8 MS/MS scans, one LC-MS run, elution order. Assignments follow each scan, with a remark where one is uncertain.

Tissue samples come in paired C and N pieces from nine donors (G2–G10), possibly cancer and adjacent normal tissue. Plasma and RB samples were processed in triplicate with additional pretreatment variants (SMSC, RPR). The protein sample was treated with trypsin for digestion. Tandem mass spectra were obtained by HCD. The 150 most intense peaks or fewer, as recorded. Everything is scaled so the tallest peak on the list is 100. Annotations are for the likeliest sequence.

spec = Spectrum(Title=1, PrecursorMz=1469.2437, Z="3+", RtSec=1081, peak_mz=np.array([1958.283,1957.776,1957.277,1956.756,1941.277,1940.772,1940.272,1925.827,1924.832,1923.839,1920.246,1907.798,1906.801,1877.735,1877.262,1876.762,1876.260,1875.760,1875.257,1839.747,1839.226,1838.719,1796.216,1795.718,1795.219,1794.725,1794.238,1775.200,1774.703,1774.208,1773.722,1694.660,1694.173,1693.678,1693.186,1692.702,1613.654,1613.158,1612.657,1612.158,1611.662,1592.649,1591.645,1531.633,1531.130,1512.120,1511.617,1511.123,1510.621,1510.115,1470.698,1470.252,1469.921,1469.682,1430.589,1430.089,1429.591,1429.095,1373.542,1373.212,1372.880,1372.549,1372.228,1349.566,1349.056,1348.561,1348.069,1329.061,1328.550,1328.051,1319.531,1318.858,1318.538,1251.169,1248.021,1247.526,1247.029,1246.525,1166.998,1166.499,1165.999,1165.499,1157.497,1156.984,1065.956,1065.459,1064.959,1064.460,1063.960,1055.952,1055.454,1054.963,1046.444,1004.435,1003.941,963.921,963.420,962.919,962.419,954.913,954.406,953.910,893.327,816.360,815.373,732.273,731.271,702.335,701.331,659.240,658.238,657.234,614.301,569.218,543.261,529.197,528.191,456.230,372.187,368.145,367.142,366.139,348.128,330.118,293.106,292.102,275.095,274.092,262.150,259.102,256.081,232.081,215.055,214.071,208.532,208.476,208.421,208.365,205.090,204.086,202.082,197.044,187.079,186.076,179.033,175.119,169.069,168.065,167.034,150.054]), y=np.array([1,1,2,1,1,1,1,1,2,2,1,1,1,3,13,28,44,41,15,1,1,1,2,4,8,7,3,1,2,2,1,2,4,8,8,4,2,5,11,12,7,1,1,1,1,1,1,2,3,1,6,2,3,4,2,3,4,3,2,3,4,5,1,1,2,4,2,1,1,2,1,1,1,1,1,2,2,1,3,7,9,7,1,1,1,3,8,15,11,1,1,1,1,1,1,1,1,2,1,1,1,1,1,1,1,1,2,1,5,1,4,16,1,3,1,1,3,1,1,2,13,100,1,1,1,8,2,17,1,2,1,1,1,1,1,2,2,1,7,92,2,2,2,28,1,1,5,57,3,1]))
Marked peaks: 175.119 = y(1) +R, 262.150 = y(2) +S, 456.230 = y(4) +GH, 543.261 = y(5) +S, 614.301 = y(6) +A, 701.331 = y(7) +S, 202.082 = b(2) +NS, 259.102 = b(3) +G, 168.065 = HexNAc-2H2O oxonium, 186.076 = HexNAc-H2O oxonium, 204.086 = HexNAc oxonium, 274.092 = NeuAc-H2O oxonium, 292.102 = NeuAc oxonium, 366.139 = HexHexNAc oxonium, 528.191 = Hex2HexNAc oxonium, 657.234 = HexHexNAcNeuAc oxonium, 962.419 = Y0^2, 1063.960 = Y1^2, 1165.499 = Y2^2, 1246.525 = Y3^2, 1923.839 = Y0, 169.069 = HexNAc-2H2O oxonium 13C, 187.079 = HexNAc-H2O oxonium 13C, 205.090 = HexNAc oxonium 13C, 275.095 = NeuAc-H2O oxonium 13C, 293.106 = NeuAc oxonium 13C, 367.142 = HexHexNAc oxonium 13C, 368.145 = HexHexNAc oxonium 13C2, 529.197 = Hex2HexNAc oxonium 13C, 658.238 = HexHexNAcNeuAc oxonium 13C, 659.240 = HexHexNAcNeuAc oxonium 13C2, 702.335 = y(7) 13C, 962.919 = Y0^2 13C, 963.420 = Y0^2 13C2, 963.921 = Y0^2 13C3, 1064.460 = Y1^2 13C, 1064.959 = Y1^2 13C2, 1065.459 = Y1^2 13C3, 1165.999 = Y2^2 13C, 1166.499 = Y2^2 13C2, 1166.998 = Y2^2 13C3, 1247.029 = Y3^2 13C, 1247.526 = Y3^2 13C2, 1248.021 = Y3^2 13C3, 1924.832 = Y0 13C, 1925.827 = Y0 13C2
Candidate: NSGLYTC[+57.0215]QAN[+2481.8886]NSASGHSR (very likely)
PTMs: carbamidomethylation on C7 and an N-glycan of composition HexNAc6Hex6NeuAc1 on N10 | Molecular formula: C170H273N35O98S | Order taken from the database: N1-S2, L4-N11, G15-H16

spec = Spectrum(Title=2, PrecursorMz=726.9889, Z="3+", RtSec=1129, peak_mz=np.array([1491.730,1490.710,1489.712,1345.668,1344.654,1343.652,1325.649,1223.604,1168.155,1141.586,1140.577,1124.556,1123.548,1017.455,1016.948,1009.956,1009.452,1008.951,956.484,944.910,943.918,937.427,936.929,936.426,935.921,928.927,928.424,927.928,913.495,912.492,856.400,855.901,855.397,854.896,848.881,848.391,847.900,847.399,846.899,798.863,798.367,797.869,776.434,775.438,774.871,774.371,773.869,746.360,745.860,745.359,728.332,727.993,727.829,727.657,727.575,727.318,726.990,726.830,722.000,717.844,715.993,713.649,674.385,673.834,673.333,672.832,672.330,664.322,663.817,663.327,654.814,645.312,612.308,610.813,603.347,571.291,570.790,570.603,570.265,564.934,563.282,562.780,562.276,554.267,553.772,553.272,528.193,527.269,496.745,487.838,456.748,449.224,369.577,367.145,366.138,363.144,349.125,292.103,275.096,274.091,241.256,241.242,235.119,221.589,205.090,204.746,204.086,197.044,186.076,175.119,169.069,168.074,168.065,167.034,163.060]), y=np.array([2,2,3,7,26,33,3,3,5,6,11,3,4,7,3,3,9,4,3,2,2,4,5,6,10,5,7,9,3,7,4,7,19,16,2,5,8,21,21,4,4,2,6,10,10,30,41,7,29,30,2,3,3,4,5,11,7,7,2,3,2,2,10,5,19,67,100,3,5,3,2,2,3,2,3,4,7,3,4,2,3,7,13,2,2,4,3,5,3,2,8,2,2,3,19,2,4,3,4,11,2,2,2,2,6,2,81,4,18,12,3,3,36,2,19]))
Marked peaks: 175.119 = y(1) +R, 603.347 = y(5), 674.385 = y(6) +A, 775.438 = y(7) +T, 912.492 = y(8) +H, 456.748 = y(8)^2, 349.125 = b(3)-17, 168.065 = HexNAc-2H2O oxonium, 186.076 = HexNAc-H2O oxonium, 204.086 = HexNAc oxonium, 366.138 = HexHexNAc oxonium, 528.193 = Hex2HexNAc oxonium, 564.934 = Y2+Fuc^3, 570.265 = Y3^3, 570.790 = Y0^2, 672.330 = Y1^2, 745.359 = Y1+Fuc^2, 773.869 = Y2^2, 846.899 = Y2+Fuc^2, 854.896 = Y3^2, 935.921 = Y4^2, 1016.948 = Y5^2, 1140.577 = Y0, 1343.652 = Y1, 1489.712 = Y1+Fuc, 726.990 = p^3, 169.069 = HexNAc-2H2O oxonium 13C, 205.090 = HexNAc oxonium 13C, 367.145 = HexHexNAc oxonium 13C, 570.603 = Y3^3 13C, 571.291 = Y0^2 13C, 672.832 = Y1^2 13C, 673.333 = Y1^2 13C2, 673.834 = Y1^2 13C3, 727.318 = p^3 13C, 727.657 = p^3 13C2, 727.993 = p^3 13C3, 745.860 = Y1+Fuc^2 13C, 746.360 = Y1+Fuc^2 13C2, 774.371 = Y2^2 13C, 774.871 = Y2^2 13C2, 847.399 = Y2+Fuc^2 13C, 847.900 = Y2+Fuc^2 13C2, 855.397 = Y3^2 13C, 855.901 = Y3^2 13C2, 856.400 = Y3^2 13C3, 913.495 = y(8) 13C, 936.426 = Y4^2 13C, 936.929 = Y4^2 13C2, 937.427 = Y4^2 13C3, 1017.455 = Y5^2 13C, 1141.586 = Y0 13C, 1344.654 = Y1 13C, 1345.668 = Y1 13C2, 1490.710 = Y1+Fuc 13C
Candidate: NNHTASILDR plus an N-glycan near 1038 Da; its composition is open (very likely)

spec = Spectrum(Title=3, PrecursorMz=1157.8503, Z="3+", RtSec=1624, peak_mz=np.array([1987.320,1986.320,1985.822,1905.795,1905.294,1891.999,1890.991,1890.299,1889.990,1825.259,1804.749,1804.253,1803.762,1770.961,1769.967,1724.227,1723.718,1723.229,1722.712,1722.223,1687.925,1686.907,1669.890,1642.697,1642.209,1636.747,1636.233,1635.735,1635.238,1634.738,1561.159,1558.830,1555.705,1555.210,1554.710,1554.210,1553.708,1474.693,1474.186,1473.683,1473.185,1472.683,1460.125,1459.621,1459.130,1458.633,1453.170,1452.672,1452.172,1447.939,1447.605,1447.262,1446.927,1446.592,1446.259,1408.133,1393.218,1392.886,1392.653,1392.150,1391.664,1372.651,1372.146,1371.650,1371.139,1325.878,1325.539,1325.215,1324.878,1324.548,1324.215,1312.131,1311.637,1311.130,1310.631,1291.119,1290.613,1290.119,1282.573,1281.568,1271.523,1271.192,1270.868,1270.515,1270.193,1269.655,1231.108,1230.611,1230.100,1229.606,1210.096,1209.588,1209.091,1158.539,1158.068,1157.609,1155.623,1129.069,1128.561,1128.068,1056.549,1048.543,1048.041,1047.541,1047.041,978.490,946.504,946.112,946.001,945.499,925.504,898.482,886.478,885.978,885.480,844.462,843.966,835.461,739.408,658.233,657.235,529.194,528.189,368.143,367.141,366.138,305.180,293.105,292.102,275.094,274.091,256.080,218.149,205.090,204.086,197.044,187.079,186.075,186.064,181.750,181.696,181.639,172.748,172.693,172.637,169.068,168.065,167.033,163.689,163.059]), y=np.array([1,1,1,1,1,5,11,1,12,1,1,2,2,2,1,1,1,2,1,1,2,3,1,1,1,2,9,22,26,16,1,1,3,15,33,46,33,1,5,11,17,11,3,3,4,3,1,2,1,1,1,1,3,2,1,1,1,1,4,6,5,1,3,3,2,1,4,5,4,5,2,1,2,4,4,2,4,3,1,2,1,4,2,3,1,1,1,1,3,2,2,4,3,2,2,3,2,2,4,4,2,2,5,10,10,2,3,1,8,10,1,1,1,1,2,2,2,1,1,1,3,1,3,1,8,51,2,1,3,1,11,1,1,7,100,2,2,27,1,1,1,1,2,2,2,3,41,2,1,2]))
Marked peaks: 305.180 = y(3) +SAK, 739.408 = b(7), 925.504 = b(9) +SV, 1056.549 = b(10) +M, 1155.623 = b(11) +V, 1269.655 = b(12) +N, 168.065 = HexNAc-2H2O oxonium, 186.075 = HexNAc-H2O oxonium, 204.086 = HexNAc oxonium, 366.138 = HexHexNAc oxonium, 528.189 = Hex2HexNAc oxonium, 843.966 = Y0^2, 945.499 = Y1^2, 1047.041 = Y2^2, 1128.068 = Y3^2, 1209.091 = Y4^2, 1290.119 = Y5^2, 1686.907 = Y0, 1889.990 = Y1, 169.068 = HexNAc-2H2O oxonium 13C, 187.079 = HexNAc-H2O oxonium 13C, 205.090 = HexNAc oxonium 13C, 367.141 = HexHexNAc oxonium 13C, 368.143 = HexHexNAc oxonium 13C2, 529.194 = Hex2HexNAc oxonium 13C, 844.462 = Y0^2 13C, 946.001 = Y1^2 13C, 946.504 = Y1^2 13C2, 1047.541 = Y2^2 13C, 1048.041 = Y2^2 13C2, 1048.543 = Y2^2 13C3, 1128.561 = Y3^2 13C, 1129.069 = Y3^2 13C2, 1209.588 = Y4^2 13C, 1210.096 = Y4^2 13C2, 1290.613 = Y5^2 13C, 1291.119 = Y5^2 13C2, 1687.925 = Y0 13C, 1890.991 = Y1 13C, 1891.999 = Y1 13C2
Candidate: VTVRPGESVMVNISAK carrying about 1785 Da of N-glycan of unsettled composition (very likely)

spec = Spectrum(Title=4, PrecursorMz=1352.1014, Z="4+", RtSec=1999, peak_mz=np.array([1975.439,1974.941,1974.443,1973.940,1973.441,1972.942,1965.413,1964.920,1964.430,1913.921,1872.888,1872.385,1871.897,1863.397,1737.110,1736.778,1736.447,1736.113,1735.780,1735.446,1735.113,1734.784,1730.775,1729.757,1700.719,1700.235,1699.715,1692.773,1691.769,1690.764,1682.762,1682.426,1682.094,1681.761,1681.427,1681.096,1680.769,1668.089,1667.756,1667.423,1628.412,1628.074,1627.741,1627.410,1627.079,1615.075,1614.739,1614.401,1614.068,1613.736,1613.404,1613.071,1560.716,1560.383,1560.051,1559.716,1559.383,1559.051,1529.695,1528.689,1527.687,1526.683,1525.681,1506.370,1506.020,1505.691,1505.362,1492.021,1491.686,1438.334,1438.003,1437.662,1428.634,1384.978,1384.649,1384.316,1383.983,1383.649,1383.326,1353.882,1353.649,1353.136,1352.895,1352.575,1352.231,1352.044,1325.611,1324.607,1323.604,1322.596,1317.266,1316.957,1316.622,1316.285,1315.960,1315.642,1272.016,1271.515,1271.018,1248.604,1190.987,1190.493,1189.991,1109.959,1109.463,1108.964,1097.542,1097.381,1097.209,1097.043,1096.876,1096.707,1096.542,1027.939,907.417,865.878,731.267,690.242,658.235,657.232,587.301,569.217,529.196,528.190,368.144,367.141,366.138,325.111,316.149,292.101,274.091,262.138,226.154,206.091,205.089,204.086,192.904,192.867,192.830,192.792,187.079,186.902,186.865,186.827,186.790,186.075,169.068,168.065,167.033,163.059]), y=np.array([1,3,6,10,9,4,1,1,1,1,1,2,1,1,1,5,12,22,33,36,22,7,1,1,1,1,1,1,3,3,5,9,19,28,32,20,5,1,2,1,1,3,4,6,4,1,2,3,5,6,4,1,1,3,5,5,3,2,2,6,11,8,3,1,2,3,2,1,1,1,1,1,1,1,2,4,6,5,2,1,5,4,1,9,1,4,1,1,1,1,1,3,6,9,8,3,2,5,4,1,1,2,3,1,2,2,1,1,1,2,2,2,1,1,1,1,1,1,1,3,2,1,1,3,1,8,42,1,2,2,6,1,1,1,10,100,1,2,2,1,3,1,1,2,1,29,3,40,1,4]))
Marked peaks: none made
Candidate: no reliable match

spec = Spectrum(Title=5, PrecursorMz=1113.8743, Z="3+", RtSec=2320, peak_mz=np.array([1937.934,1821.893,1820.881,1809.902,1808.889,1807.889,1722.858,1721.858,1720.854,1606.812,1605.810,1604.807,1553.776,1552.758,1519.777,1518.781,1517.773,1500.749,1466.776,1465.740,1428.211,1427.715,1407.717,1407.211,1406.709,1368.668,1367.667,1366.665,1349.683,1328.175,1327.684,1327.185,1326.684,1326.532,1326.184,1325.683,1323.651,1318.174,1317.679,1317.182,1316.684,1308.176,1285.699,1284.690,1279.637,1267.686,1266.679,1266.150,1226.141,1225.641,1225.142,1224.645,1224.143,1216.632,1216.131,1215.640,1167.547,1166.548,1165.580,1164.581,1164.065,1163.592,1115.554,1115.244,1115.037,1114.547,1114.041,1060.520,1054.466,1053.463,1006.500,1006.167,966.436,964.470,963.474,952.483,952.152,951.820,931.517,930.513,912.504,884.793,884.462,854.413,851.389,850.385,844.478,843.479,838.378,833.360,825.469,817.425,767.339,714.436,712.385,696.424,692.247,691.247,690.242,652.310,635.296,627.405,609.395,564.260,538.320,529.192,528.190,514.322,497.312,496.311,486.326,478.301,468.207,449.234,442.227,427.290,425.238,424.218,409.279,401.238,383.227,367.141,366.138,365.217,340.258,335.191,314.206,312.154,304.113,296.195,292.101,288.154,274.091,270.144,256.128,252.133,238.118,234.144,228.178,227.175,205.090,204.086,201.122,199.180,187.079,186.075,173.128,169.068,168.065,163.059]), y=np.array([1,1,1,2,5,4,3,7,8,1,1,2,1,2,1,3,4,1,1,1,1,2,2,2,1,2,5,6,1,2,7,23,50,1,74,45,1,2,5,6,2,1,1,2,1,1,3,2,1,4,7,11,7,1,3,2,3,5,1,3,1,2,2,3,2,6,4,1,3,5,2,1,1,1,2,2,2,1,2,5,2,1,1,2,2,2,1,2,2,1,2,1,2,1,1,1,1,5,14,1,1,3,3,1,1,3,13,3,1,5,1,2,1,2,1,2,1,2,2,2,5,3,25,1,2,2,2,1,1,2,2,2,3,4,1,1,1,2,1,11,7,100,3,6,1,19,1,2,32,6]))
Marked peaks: 234.144 = y(2) +SK, 335.191 = y(3) +T, 449.234 = y(4) +N, 564.260 = y(5) +D, 635.296 = y(6) +A, 850.385 = y(8) +SQ, 963.474 = y(9) +L, 1163.592 = y(11) +SI, 1349.683 = y(13) +SV, 1517.773 = y(15) +PA, 1604.807 = y(16) +S, 1820.881 = y(18) +SE, 227.175 = b(2) +LL, 340.258 = b(3) +I, 427.290 = b(4) +S, 514.322 = b(5) +S, 627.405 = b(6) +L, 714.436 = b(7) +S, 843.479 = b(8) +E, 930.513 = b(9) +S, 1284.690 = b(13), 833.360 = y(8)-17, 1500.749 = y(15)-17, 409.279 = b(4)-18, 496.311 = b(5)-18, 609.395 = b(6)-18, 696.424 = b(7)-18, 825.469 = b(8)-18, 912.504 = b(9)-18, 1266.679 = b(13)-18, 199.180 = a(2), 486.326 = a(5), 168.065 = HexNAc-2H2O oxonium, 186.075 = HexNAc-H2O oxonium, 204.086 = HexNAc oxonium, 366.138 = HexHexNAc oxonium, 528.190 = Hex2HexNAc oxonium, 951.820 = Y2^3, 1224.143 = Y0^2, 1325.683 = Y1^2, 173.128 = internal IS-28, 201.122 = internal IS, 238.118 = internal SPA-18, 256.128 = internal SPA, 270.144 = internal ISS-18, 288.154 = internal ISS, 296.195 = internal LIS-18, 304.113 = internal SES, 314.206 = internal LIS, 401.238 = internal LISS, 442.227 = internal PASVS, 169.068 = HexNAc-2H2O oxonium 13C, 187.079 = HexNAc-H2O oxonium 13C, 205.090 = HexNAc oxonium 13C, 228.178 = b(2) 13C, 367.141 = HexHexNAc oxonium 13C, 497.312 = b(5)-18 13C, 529.192 = Hex2HexNAc oxonium 13C, 844.478 = b(8) 13C, 851.389 = y(8) 13C, 931.517 = b(9) 13C, 952.152 = Y2^3 13C, 952.483 = Y2^3 13C2, 964.470 = y(9) 13C, 1224.645 = Y0^2 13C, 1225.142 = Y0^2 13C2, 1225.641 = Y0^2 13C3, 1267.686 = b(13)-18 13C, 1285.699 = b(13) 13C, 1326.184 = Y1^2 13C, 1326.684 = Y1^2 13C2, 1327.185 = Y1^2 13C3, 1518.781 = y(15) 13C, 1519.777 = y(15) 13C2, 1605.810 = y(16) 13C, 1606.812 = y(16) 13C2, 1821.893 = y(18) 13C
Candidate: LLISSLSESPASVSILSQADNTSK plus an N-glycan near 892 Da; its composition is open (very likely)

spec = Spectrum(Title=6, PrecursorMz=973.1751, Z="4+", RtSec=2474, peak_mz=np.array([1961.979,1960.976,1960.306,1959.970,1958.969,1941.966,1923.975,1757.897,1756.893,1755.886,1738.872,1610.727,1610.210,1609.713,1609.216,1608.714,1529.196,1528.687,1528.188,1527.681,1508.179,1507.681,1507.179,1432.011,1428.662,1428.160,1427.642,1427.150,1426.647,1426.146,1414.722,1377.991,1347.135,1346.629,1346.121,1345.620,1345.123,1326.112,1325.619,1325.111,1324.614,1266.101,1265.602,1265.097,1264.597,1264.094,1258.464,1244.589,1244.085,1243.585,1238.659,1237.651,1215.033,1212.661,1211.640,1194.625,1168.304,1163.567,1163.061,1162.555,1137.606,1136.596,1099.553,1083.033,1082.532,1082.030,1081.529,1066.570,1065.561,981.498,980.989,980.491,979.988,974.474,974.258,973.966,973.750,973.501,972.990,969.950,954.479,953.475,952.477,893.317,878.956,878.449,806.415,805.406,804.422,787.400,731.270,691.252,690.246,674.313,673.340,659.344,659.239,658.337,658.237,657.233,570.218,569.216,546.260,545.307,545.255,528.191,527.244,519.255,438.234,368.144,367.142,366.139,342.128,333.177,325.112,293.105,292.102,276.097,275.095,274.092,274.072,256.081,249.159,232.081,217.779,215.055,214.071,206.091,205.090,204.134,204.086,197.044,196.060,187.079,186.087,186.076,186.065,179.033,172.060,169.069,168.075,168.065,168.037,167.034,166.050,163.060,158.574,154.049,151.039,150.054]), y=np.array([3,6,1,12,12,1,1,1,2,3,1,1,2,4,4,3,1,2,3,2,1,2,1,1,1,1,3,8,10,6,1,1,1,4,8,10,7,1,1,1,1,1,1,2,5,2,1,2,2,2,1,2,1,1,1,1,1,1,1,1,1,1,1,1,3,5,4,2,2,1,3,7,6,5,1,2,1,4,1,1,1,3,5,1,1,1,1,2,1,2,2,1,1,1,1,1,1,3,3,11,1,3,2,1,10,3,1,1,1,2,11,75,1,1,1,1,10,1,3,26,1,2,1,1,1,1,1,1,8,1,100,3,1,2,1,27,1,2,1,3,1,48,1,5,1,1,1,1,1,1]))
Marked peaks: 545.255 = y(5), 658.337 = y(6) +L, 805.406 = y(7) +F, 952.477 = y(8) +F, 1065.561 = y(9) +I, 1136.596 = y(10) +A, 1237.651 = y(11) +T, 787.400 = b(8)-17, 1081.529 = b(10)-17, 249.159 = a(2), 168.065 = HexNAc-2H2O oxonium, 186.076 = HexNAc-H2O oxonium, 204.086 = HexNAc oxonium, 366.139 = HexHexNAc oxonium, 528.191 = Hex2HexNAc oxonium, 979.988 = Y1^2, 1162.555 = Y3^2, 1243.585 = Y4^2, 1324.614 = Y5^2, 1755.886 = Y0, 1958.969 = Y1, 186.087 = internal NA, 342.128 = internal PDE, 169.069 = HexNAc-2H2O oxonium 13C, 187.079 = HexNAc-H2O oxonium 13C, 205.090 = HexNAc oxonium 13C, 206.091 = HexNAc oxonium 13C2, 367.142 = HexHexNAc oxonium 13C, 368.144 = HexHexNAc oxonium 13C2, 546.260 = y(5) 13C, 659.344 = y(6) 13C, 806.415 = y(7) 13C, 953.475 = y(8) 13C, 954.479 = y(8) 13C2, 980.491 = Y1^2 13C, 980.989 = Y1^2 13C2, 981.498 = Y1^2 13C3, 1066.570 = y(9) 13C, 1082.532 = b(10)-17 13C, 1137.606 = y(10) 13C, 1163.061 = Y3^2 13C, 1163.567 = Y3^2 13C2, 1238.659 = y(11) 13C, 1244.085 = Y4^2 13C, 1244.589 = Y4^2 13C2, 1325.111 = Y5^2 13C, 1325.619 = Y5^2 13C2, 1326.112 = Y5^2 13C3, 1756.893 = Y0 13C, 1757.897 = Y0 13C2, 1959.970 = Y1 13C, 1960.976 = Y1 13C2, 1961.979 = Y1 13C3
Candidate: YLGNATAIFFLPDEGK with an N-glycan of about 2134 Da, composition not settled (very likely)

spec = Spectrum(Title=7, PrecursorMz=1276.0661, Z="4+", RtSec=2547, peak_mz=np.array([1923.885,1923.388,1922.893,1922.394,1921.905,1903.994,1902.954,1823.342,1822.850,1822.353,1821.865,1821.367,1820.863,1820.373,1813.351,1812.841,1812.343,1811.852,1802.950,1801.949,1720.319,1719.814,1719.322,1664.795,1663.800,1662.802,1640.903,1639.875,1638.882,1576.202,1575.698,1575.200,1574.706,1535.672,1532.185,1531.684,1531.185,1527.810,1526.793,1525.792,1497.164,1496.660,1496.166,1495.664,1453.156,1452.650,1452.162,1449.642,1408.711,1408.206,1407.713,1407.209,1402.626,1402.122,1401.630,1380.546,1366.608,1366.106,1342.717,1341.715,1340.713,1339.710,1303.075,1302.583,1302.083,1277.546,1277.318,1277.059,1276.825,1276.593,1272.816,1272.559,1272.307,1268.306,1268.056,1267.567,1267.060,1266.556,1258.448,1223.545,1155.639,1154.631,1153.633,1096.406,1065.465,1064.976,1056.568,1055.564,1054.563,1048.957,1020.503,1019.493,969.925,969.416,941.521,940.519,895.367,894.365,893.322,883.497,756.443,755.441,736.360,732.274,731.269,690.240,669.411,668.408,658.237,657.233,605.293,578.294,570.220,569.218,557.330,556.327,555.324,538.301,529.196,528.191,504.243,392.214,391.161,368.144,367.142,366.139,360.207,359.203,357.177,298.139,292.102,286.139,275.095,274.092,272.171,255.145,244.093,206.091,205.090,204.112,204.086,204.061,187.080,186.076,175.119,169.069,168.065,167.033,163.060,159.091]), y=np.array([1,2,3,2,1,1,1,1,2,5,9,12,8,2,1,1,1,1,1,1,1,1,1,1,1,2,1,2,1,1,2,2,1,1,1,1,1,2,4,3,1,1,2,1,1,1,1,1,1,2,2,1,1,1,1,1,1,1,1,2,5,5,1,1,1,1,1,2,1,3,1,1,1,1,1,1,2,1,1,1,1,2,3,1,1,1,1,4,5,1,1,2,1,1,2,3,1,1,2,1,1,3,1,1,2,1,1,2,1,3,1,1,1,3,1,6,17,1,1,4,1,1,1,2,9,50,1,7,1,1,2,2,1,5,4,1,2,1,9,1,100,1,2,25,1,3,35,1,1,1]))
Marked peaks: none made
Candidate: none found

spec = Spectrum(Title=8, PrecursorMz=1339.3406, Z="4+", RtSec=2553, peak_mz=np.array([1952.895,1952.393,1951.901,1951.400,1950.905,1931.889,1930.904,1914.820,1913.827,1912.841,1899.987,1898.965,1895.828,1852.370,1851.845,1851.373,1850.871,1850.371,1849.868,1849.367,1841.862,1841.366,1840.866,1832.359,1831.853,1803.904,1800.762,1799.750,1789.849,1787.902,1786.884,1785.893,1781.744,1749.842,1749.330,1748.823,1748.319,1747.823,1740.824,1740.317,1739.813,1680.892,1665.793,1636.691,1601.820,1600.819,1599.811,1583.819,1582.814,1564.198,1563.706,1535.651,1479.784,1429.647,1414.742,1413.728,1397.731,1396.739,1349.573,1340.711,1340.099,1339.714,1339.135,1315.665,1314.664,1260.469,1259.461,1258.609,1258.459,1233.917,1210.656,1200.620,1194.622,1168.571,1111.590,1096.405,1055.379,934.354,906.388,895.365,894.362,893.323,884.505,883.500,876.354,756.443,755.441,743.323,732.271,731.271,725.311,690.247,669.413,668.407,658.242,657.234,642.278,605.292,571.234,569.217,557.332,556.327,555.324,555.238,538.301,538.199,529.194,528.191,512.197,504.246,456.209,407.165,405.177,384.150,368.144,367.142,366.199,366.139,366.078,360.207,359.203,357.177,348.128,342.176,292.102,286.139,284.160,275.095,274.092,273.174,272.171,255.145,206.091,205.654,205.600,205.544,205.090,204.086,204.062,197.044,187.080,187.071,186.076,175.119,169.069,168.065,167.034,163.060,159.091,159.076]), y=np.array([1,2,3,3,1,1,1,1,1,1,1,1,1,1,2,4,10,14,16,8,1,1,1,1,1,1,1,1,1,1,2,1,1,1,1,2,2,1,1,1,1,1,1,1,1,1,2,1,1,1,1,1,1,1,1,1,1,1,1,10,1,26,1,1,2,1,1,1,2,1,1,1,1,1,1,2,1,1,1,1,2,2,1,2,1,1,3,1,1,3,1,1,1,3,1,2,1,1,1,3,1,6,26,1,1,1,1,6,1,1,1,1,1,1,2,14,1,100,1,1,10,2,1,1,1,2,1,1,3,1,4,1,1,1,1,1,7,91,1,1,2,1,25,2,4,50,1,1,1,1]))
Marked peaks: 175.119 = y(1) +R, 272.171 = y(2) +P, 359.203 = y(3) +S, 555.324 = y(5) +PV, 668.407 = y(6) +L, 755.441 = y(7) +S, 883.500 = y(8) +Q, 286.139 = b(3) +DAV, 357.177 = b(4) +A, 504.246 = b(5) +F, 894.362 = b(8) +TC[+57.0215]E, 1912.841 = b(17), 168.065 = HexNAc-2H2O oxonium, 186.076 = HexNAc-H2O oxonium, 204.086 = HexNAc oxonium, 366.139 = HexHexNAc oxonium, 528.191 = Hex2HexNAc oxonium, 1747.823 = Y0^2, 1849.367 = Y1^2, 159.076 = internal DA-28, 187.071 = internal DA, 284.160 = internal PVS, 456.209 = internal PETQ, 538.199 = internal FTC[+57.0215]E, 571.234 = internal PETQD, 169.069 = HexNAc-2H2O oxonium 13C, 187.080 = HexNAc-H2O oxonium 13C, 205.090 = HexNAc oxonium 13C, 273.174 = y(2) 13C, 360.207 = y(3) 13C, 367.142 = HexHexNAc oxonium 13C, 368.144 = HexHexNAc oxonium 13C2, 529.194 = Hex2HexNAc oxonium 13C, 556.327 = y(5) 13C, 557.332 = y(5) 13C2, 669.413 = y(6) 13C, 756.443 = y(7) 13C, 884.505 = y(8) 13C, 895.365 = b(8) 13C, 1748.319 = Y0^2 13C, 1748.823 = Y0^2 13C2, 1749.330 = Y0^2 13C3, 1849.868 = Y1^2 13C, 1850.371 = Y1^2 13C2, 1850.871 = Y1^2 13C3
Candidate: DAVAFTC[+57.0215]EPETQDATYLWWVNNQSLPVSPR carrying about 1858 Da of N-glycan of unsettled composition, taking the precursor as the M+2 isotope peak (very likely)